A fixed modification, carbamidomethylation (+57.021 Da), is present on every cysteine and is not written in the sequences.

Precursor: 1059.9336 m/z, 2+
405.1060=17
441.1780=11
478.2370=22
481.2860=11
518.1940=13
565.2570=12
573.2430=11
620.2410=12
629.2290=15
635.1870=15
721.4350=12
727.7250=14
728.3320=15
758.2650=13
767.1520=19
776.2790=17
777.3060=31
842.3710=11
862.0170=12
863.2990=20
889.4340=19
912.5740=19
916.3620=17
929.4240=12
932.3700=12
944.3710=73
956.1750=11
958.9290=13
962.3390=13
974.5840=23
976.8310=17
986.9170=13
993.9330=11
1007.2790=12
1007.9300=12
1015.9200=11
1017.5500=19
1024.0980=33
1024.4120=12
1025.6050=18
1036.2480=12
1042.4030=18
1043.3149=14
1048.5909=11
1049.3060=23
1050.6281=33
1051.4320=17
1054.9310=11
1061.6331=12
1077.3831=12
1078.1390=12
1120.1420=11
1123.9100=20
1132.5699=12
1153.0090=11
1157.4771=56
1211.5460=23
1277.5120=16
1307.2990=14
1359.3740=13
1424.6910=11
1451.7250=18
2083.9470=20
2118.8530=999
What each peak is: y5 at 565.2570, y6 at 728.3320, y7 at 842.3710, y10 at 1157.4771, b3 at 405.1060, b4 at 518.1940, b6 at 776.2790, b7 at 863.2990, b5-H2O at 629.2290, b6-H2O at 758.2650, b8-H2O at 944.3710, precursor at 2118.8530
Top candidate: EDCLEESVGEENYSSDTR [90%]
PTMs: only the fixed ones
Elemental formula: C83H127N23O40S
Monoisotopic mass: 2117.8331 Da
Precursor mass error: +9.2 ppm
Intensity explained: 61%
Bonds covered: 8 of 17

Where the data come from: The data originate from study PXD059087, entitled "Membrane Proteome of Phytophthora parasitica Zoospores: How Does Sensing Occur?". Derived from Phytophthora nicotianae. Conditions of this sample: material: zoospore flagella membrane fraction; time: zoospore stage; medium: V8 liquid medium, then 2% water agar for 7 days, zoospores released in water; extract: membrane-enriched (Mem-PER), SDS-PAGE gel band in-gel tryptic digest. The digest was prepared with trypsin. Data were collected on timsTOF Pro.